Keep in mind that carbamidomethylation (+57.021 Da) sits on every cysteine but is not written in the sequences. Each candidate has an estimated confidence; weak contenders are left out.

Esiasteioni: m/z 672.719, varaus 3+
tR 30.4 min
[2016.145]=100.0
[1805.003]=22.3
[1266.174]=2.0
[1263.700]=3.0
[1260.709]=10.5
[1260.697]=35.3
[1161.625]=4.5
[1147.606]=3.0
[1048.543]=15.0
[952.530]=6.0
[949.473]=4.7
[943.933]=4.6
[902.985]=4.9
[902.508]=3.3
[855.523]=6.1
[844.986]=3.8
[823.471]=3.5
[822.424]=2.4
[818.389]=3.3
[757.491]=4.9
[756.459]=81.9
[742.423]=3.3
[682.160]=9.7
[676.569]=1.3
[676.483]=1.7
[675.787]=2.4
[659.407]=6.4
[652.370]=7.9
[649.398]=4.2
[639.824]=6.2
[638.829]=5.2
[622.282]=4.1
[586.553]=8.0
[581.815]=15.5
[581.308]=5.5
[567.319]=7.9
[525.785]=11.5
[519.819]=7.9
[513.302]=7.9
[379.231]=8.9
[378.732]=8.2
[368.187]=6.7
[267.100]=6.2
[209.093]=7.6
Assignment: IVDVLHEQNIVPGIKVDK (confidence 90%)
PTMs: none
Chemical formula: C91H154N24O27
Calculated mass: 2015.1415 Da
Bonds covered: 6 of 17
Fragment ions:
[2016.145]=100.0 "p+"
[1805.003]=22.3 "n/a"
[1266.174]=2.0 "n/a"
[1263.700]=3.0 "n/a"
[1260.709]=10.5 "n/a"
[1260.697]=35.3 "b11+"
[1161.625]=4.5 "b10+"
[1147.606]=3.0 "n/a"
[1048.543]=15.0 "b9+"
[952.530]=6.0 "n/a"
[949.473]=4.7 "n/a"
[943.933]=4.6 "n/a"
[902.985]=4.9 "n/a"
[902.508]=3.3 "y16++"
[855.523]=6.1 "y8+"
[844.986]=3.8 "y15++"
[823.471]=3.5 "n/a"
[822.424]=2.4 "n/a"
[818.389]=3.3 "n/a"
[757.491]=4.9 "n/a"
[756.459]=81.9 "y7+"
[742.423]=3.3 "n/a"
[682.160]=9.7 "n/a"
[676.569]=1.3 "n/a"
[676.483]=1.7 "n/a"
[675.787]=2.4 "n/a"
[659.407]=6.4 "y6+"
[652.370]=7.9 "n/a"
[649.398]=4.2 "n/a"
[639.824]=6.2 "n/a"
[638.829]=5.2 "n/a"
[622.282]=4.1 "n/a"
[586.553]=8.0 "n/a"
[581.815]=15.5 "n/a"
[581.308]=5.5 "b10++"
[567.319]=7.9 "n/a"
[525.785]=11.5 "n/a"
[519.819]=7.9 "n/a"
[513.302]=7.9 "n/a"
[379.231]=8.9 "n/a"
[378.732]=8.2 "y7++"
[368.187]=6.7 "n/a"
[267.100]=6.2 "n/a"
[209.093]=7.6 "n/a"

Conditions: Sample species: Nicotiana benthamiana. Agroinfiltrated leaves; biotin 200 µM for 6 h; RIPA lysis, desalting, streptavidin bead enrichment, on-bead trypsin digestion; nanoElute 2 with timsTOF Pro 2, DDA. Anti-Flag immunoprecipitation runs on Q Exactive Plus. Experimental condition: material: leaf; treatment: TurboID-EYFP-p14 (bait); extract: streptavidin enrichment of biotinylated proteins; dose: 200 µM biotin; time: 40 h post-infiltration plus 6 h biotin; method: timsTOF Pro 2, DDA. Protein cleavage by trypsin.